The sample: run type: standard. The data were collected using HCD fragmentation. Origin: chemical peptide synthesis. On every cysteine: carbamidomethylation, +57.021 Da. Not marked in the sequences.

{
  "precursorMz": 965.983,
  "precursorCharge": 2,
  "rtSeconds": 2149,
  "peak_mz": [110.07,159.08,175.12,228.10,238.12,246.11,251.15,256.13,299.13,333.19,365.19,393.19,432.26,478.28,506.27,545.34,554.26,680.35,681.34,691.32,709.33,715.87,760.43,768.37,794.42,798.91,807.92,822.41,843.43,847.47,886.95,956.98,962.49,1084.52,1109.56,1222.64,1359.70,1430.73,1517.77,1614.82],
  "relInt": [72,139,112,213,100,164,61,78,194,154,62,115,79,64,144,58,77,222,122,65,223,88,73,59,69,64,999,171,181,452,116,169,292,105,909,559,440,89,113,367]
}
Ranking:
1) SASAPSAHLFDSSQLVSAR | 99%
Modified residues: none; Formula: C82H131N25O29; Share of listed intensity explained: 96%; Bond coverage: 15 of 18; Order not shown by the fragments: S1-A2, S13-Q14, S17-A18
Peak labels: immonium H 110.07 | b2 159.08 | y1 175.12 | b3-18 228.10 | SAP-18 internal 238.12 | b3 246.11 | HL internal 251.15 | SAP internal 256.13 | b4-18 299.13 | y3 333.19 | PSAH internal 393.19 | y4 432.26 | PSAHL internal 506.27 | y5 545.34 | b7-18 554.26 | y12(2+) 680.35 | a8 681.34 | b8-18 691.32 | b8 709.33 | y13(2+) 715.87 | y7 760.43 | a9 794.42 | y15-18(2+) 798.91 | y15(2+) 807.92 | b9 822.41 | y16(2+) 843.43 | y8 847.47 | y17(2+) 886.95 | prec-18(2+) 956.98 | y9 962.49 | y10 1109.56 | y11 1222.64 | y12 1359.70 | y13 1430.73 | y14 1517.77 | y15 1614.82